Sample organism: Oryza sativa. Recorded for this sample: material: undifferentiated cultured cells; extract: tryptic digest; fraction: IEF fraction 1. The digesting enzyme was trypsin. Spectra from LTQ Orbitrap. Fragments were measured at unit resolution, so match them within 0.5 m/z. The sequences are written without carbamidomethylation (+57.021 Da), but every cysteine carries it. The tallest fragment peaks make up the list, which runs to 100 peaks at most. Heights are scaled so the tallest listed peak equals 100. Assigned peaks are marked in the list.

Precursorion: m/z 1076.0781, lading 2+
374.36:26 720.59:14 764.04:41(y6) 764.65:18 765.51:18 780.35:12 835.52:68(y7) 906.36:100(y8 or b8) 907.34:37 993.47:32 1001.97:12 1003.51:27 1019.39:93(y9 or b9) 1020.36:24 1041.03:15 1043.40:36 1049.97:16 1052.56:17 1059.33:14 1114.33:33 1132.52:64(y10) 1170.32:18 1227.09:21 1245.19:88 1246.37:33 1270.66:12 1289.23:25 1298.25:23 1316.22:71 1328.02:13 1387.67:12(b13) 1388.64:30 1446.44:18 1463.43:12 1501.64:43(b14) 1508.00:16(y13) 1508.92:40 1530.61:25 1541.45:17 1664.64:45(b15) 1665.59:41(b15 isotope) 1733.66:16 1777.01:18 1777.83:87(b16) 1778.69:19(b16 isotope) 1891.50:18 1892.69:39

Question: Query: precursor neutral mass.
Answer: The neutral mass is 2150.142 Da, from (m/z − 1.00728) × 2.

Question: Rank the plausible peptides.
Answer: VDQSTLFDLILAANYLNIK
Reliability: 0.99

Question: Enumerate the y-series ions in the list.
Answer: y6, y7, y10 and y13.